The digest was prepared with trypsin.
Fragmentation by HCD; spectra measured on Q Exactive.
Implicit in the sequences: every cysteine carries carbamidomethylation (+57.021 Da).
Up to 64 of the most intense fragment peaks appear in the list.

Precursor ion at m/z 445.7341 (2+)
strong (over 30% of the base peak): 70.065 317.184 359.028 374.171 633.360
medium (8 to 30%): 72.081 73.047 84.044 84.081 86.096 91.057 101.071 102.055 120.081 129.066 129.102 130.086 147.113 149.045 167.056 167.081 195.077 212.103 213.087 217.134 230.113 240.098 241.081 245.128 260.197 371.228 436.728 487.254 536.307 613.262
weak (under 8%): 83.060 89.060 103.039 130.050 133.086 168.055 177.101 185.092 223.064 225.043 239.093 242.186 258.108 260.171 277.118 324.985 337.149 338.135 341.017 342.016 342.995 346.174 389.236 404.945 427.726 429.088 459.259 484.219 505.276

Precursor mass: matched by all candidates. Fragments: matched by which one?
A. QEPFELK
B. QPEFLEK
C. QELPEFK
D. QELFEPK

A - QEPFELK.

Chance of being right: 99%
Assignments: 147.113: y1 | 260.197: y2 | 389.236: y3 | 536.307: y4 | 633.360: y5 | 317.184: y5^2 | 258.108: b2 | 129.102: y1-18 | 130.086: y1-17 | 242.186: y2-18 | 371.228: y3-18 | 240.098: b2-18 | 241.081: b2-17 | 337.149: b3-18 | 338.135: b3-17 | 484.219: b4-18 | 613.262: b5-18 | 101.071: a1 | 230.113: a2 | 436.728: p-18^2 | 217.134: int PF-28 | 245.128: int PF | 277.118: int FE | 374.171: int EPF | 487.254: int PFEL | 70.065: imm(P) | 84.044: imm(E-18) | 84.081: imm(K-17) | 86.096: imm(L/I) | 102.055: imm(E) | 120.081: imm(F)